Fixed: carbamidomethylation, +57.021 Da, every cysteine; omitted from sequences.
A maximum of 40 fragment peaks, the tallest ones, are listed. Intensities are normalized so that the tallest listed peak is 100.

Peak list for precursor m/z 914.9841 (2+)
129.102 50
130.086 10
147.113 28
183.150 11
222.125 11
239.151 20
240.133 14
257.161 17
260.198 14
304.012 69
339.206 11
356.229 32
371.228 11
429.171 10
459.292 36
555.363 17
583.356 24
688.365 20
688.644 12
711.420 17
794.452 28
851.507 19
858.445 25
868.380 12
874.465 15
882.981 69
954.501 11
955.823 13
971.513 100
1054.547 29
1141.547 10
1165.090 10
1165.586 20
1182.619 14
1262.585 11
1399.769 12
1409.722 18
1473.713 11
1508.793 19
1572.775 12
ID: KQVGGIQM(ox)PSVNDAQIK [very high, 99%]
Molecular formula: C77H133N23O26S
Calculated mass: 1827.9513 Da
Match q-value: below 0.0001
Precursor neutral mass: 1827.954 Da
Peaks accounted for: y1-18 129.102, y1-17 130.086, y1 147.113, b2-18 239.151, b2-17 240.133, b2 257.161, y2 260.198, b3-17 339.206, b3 356.229, y3-17 371.228, int NDAQ 429.171, y4 459.292, a6 555.363, b6 583.356, y6 688.365, b7 711.420, b8-64 794.452, b8 858.445, y8 874.465, prec-64^2 882.981, y9-17 954.501, y9 971.513, y10-64 1054.547, y11-64 1182.619, y14 1473.713, y15 1572.775

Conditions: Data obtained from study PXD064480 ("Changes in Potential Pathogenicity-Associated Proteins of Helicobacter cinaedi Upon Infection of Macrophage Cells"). Origin (species): Helicobacter cinaedi CCUG 18818 = ATCC BAA-847. Experimental condition: strain: ATCC BAA-847. Digestion: trypsin. Mass spectrometer used: Q Exactive HF.